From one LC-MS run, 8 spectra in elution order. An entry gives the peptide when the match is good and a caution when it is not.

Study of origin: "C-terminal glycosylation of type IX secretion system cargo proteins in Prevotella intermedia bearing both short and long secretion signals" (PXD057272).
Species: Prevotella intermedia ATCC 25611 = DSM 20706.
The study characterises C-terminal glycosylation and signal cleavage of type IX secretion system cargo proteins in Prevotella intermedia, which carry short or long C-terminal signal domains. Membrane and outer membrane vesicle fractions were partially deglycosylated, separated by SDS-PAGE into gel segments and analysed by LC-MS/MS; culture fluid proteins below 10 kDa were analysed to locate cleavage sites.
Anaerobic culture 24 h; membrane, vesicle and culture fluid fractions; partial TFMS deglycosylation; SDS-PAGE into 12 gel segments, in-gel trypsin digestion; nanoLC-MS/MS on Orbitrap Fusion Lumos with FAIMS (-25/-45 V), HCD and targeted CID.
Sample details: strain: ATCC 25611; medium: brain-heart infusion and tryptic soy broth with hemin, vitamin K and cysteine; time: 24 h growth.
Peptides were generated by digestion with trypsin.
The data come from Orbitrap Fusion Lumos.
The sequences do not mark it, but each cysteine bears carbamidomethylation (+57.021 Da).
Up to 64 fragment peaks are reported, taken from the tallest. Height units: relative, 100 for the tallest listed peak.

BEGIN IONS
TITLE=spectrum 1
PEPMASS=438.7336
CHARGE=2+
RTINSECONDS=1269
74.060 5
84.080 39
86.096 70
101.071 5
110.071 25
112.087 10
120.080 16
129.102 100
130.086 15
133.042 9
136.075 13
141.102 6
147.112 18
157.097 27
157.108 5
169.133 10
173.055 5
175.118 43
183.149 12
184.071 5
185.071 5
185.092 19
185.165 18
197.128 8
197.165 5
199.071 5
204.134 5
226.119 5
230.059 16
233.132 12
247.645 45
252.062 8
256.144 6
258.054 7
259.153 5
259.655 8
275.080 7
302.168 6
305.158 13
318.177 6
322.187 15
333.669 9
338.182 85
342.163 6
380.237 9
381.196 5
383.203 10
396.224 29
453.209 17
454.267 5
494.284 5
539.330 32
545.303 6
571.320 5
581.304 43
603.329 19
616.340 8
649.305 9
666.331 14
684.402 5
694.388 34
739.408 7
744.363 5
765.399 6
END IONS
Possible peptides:
  M[Oxidation]LAVQNGK - 0.90
Calculated mass: 875.4535 Da | Mass error: -1.0 ppm | Backbone bonds with an ion: 5 of 7 | Order taken from the database: M1-L2, V4-Q5
Fragment assignments: K-NH3 immonium (84.080), L/I immonium (86.096), Q immonium (101.071), y1-H2O (129.102), y1-NH3 (130.086), y1 (147.112), b2-CH4SO (197.128), y2 (204.134), a2 (233.132), y3 (318.177), y5 (545.303), y6 (616.340)

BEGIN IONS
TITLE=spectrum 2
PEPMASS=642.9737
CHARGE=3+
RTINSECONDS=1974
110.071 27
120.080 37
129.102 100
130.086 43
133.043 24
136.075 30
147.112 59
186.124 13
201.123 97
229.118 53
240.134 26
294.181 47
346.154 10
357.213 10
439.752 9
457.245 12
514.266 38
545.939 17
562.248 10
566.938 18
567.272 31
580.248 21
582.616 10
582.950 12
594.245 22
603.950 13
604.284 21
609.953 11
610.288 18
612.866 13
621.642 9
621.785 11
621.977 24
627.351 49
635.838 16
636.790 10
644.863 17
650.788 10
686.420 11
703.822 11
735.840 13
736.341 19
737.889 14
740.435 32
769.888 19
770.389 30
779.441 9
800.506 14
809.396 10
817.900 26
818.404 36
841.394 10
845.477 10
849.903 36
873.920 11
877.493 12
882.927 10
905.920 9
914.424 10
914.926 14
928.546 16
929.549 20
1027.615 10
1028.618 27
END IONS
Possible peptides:
  VECGKEAM[Oxidation]EHILGYFK - 0.99
Calculated mass: 1925.9016 Da | Mass error: -1.2 ppm | Backbone bonds with an ion: 10 of 15 | Order taken from the database: G4-E9
Fragment assignments: H immonium (110.071), F immonium (120.080), y1-H2O (129.102), y1-NH3 (130.086), C(cam) immonium (133.043), Y immonium (136.075), y1 (147.112), int(GK) (186.124), a2 (201.123), b2 (229.118), y2 (294.181), int(CGK) (346.154), y3 (457.245), y4 (514.266), y14^3 (566.938), y14^3 M+1 (567.272), b10^2 (594.245), y15^3 (609.953), y15^3 M+1 (610.288), p-CH4SO^3 (621.642), y5 (627.351), b11^2 (650.788), b13^2 (735.840), b13^2 M+1 (736.341), y13-CH4SO^2 (737.889), y6 (740.435), y13^2 (769.888), y13^2 M+1 (770.389), y14-CH4SO^2 (817.900), y14-CH4SO^2 M+1 (818.404), y14-NH3^2 (841.394), y14^2 (849.903), y7 (877.493), y15-NH3^2 (905.920), y15^2 (914.424), y15^2 M+1 (914.926)
Probably co-isolated: EKVELALANGLK, 2+, precursor 642.88. Ions: b3 (357.213), y7 (686.420), y9 (928.546), y10 (1027.615)

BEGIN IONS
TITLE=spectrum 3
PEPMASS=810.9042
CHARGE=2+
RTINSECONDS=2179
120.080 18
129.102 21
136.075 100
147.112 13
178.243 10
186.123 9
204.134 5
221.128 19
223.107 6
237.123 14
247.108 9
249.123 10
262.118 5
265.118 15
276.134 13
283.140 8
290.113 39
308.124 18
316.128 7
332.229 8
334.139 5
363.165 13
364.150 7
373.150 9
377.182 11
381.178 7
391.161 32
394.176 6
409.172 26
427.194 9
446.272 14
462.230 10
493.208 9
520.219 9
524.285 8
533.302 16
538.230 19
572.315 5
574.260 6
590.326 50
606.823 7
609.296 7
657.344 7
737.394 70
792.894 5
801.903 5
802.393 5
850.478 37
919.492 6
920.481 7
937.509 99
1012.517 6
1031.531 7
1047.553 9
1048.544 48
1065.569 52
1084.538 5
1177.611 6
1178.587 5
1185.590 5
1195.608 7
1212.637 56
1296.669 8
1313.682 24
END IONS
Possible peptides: none found

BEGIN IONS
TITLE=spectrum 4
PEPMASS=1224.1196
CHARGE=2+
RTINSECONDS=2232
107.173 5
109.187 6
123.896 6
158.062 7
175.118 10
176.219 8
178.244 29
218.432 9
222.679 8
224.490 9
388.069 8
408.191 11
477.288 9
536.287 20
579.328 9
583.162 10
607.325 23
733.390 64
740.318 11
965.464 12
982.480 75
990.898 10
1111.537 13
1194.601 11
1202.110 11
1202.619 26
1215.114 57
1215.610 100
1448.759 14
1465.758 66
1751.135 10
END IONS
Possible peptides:
  KPFYAPYDIRVDAAQTATYTR - 0.90
Calculated mass: 2446.2281 Da | Mass error: -1.4 ppm | Backbone bonds with an ion: 6 of 20 | Order taken from the database: K1-P2, F3-Y4, P6-D8, I9-D12, A13-T20
Fragment assignments: y1 (175.118), int(PFY) (408.191), b4 (536.287), a5 (579.328), b5 (607.325), b12^2 (733.390), y9-NH3 (965.464), b8 (982.480), y19^2 (1111.537), p-H2O^2 (1215.114), p-NH3^2 (1215.610), y13-NH3 (1448.759), b12 (1465.758)

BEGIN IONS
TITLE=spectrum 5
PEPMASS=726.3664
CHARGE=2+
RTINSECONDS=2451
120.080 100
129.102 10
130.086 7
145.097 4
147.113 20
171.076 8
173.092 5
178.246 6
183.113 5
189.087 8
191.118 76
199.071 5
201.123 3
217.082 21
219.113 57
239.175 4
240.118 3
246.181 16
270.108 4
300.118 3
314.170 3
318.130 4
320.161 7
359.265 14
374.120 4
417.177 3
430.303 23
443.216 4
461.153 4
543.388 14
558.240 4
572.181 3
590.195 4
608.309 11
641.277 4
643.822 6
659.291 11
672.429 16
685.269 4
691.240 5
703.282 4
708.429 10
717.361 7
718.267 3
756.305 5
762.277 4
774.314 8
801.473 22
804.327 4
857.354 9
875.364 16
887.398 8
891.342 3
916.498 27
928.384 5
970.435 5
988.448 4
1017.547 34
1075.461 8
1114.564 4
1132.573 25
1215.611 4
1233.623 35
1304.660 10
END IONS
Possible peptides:
  FATDTDEELALVK - 0.99
Calculated mass: 1450.7191 Da | Mass error: -0.6 ppm | Backbone bonds with an ion: 12 of 12 | Order taken from the database: none
Fragment assignments: F immonium (120.080), y1-H2O (129.102), y1-NH3 (130.086), int(AT-CO) (145.097), y1 (147.113), int(AT) (173.092), int(TD-CO) (189.087), a2 (191.118), int(TD-H2O) (199.071), int(TD) (217.082), b2 (219.113), y2 (246.181), int(TDT-H2O) (300.118), int(ELA) (314.170), int(TDT) (318.130), b3 (320.161), y3 (359.265), int(DEE) (374.120), b4-H2O (417.177), y4 (430.303), int(EELA) (443.216), int(DTDE) (461.153), y5 (543.388), y11-H2O^2 (608.309), y12-H2O^2 (643.822), y6 (672.429), p-H2O^2 (717.361), y7 (801.473), b8-H2O (891.342), y8 (916.498), y9 (1017.547), b10-H2O (1075.461), y10-H2O (1114.564), y10 (1132.573), y11-H2O (1215.611), y11 (1233.623), y12 (1304.660)

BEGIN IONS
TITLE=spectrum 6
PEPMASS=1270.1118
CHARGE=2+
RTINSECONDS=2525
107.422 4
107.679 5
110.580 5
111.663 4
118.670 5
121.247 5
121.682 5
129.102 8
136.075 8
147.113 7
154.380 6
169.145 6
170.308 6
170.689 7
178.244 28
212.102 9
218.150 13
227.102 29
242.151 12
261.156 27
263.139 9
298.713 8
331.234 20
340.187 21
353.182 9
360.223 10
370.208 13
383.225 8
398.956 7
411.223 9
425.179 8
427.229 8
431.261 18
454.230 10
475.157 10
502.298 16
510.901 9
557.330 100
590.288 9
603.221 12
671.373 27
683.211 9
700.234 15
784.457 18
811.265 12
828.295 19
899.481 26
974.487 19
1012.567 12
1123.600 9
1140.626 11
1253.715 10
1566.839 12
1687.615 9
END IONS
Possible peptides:
  MDNNQNQQGQQLQIDLNPEIAK - 0.99
Calculated mass: 2538.2133 Da | Mass error: -1.7 ppm | Backbone bonds with an ion: 13 of 21 | Order taken from the database: M1-N4, N6-Q8, G9-Q11, P18-E19
Fragment assignments: y1-H2O (129.102), y1 (147.113), int(NP) (212.102), y2 (218.150), int(PE) (227.102), int(QL) (242.151), y3 (331.234), int(PEI) (340.187), int(QQL) (370.208), int(PEIA) (411.223), int(GQQL) (427.229), int(LNPE) (454.230), b4 (475.157), y5 (557.330), b5 (603.221), y6 (671.373), b6-NH3 (700.234), y7 (784.457), b7-NH3 (828.295), y8 (899.481), y9 (1012.567), y10-NH3 (1123.600), y10 (1140.626), y11 (1253.715), y14 (1566.839)
Probably co-isolated: YVAEATQNNGAFSLVGGGDSVAAVNK, 2+, precursor 1270.12. Ions: y2 (261.156), b2 (263.139), y3 (360.223), y4 (431.261), y5 (502.298), y11 (974.487)

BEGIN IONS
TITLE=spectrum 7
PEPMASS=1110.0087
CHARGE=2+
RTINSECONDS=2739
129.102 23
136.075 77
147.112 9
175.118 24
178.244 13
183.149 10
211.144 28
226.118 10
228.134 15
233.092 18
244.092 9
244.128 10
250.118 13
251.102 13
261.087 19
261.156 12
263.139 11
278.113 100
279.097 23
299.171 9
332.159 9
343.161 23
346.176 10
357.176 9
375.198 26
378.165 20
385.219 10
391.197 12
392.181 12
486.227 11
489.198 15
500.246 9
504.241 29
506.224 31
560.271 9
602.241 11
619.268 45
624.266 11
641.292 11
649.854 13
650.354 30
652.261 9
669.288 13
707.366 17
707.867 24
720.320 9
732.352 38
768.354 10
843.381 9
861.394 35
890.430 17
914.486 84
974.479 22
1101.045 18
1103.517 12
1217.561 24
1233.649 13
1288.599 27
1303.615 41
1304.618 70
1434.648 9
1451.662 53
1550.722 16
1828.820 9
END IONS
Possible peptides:
  YNIDYVYANELEIDENNK - 0.99
Calculated mass: 2218.0066 Da | Mass error: -1.7 ppm | Backbone bonds with an ion: 16 of 17 | Order taken from the database: Y1-N2
Fragment assignments: y1-H2O (129.102), Y immonium (136.075), y1 (147.112), int(NI) (228.134), int(NE) (244.092), y2-NH3 (244.128), a2 (250.118), int(DY-CO) (251.102), b2-NH3 (261.087), y2 (261.156), int(YV) (263.139), b2 (278.113), int(DY) (279.097), int(NID) (343.161), int(NEL) (357.176), y3 (375.198), int(DYV) (378.165), b3 (391.197), int(IDY) (392.181), y4-H2O (486.227), b4-NH3 (489.198), y4 (504.241), b4 (506.224), y5-NH3 (602.241), y5 (619.268), a5 (641.292), b5-NH3 (652.261), b5 (669.288), y6 (732.352), b6 (768.354), y7-H2O (843.381), y7 (861.394), y8 (974.479), y9 (1103.517), y10 (1217.561), y11 (1288.599), y12-NH3 (1434.648), y12 (1451.662), y13 (1550.722), y15 (1828.820)

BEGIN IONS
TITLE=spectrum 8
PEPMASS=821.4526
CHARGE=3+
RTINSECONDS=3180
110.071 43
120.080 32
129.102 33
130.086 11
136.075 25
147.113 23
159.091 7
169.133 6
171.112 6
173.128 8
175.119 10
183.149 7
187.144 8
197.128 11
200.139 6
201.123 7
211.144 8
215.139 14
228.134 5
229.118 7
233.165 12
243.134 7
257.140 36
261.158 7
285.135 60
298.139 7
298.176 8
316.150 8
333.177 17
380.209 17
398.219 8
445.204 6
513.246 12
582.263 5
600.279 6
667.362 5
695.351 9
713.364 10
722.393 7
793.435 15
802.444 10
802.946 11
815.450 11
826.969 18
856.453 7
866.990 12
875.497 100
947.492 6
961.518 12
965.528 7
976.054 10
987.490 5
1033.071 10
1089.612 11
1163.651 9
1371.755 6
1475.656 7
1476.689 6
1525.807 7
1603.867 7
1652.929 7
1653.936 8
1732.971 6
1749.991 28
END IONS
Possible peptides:
  HFIDSIPPAIQNLRDVLSLGEK - 0.90
Calculated mass: 2461.3329 Da | Mass error: +1.2 ppm | Backbone bonds with an ion: 10 of 21 | Order taken from the database: H1-F2, P8-I10, Q11-L17, S18-L19, G20-E21
Fragment assignments: H immonium (110.071), F immonium (120.080), y1-H2O (129.102), y1-NH3 (130.086), y1 (147.113), int(LG) (171.112), int(SI-CO) (173.128), int(IP-CO) (183.149), int(NL-CO) (200.139), int(SI) (201.123), int(IP) (211.144), int(NL) (228.134), int(ID) (229.118), int(FI-CO) (233.165), a2 (257.140), int(FI) (261.158), b2 (285.135), int(SIP) (298.176), y3-NH3 (316.150), y3 (333.177), b3-H2O (380.209), b3 (398.219), b4 (513.246), b5-H2O (582.263), b5 (600.279), b6-H2O (695.351), b6 (713.364), b14-NH3^2 (793.435), p-H2O^3 (815.450), y15^2 (826.969), y16-NH3^2 (866.990), y16^2 (875.497), b17^2 (965.528), y19^2 (1033.071), y20^2 (1089.612), y12 (1371.755), y15 (1652.929), y15 M+1 (1653.936), y16-NH3 (1732.971), y16 (1749.991)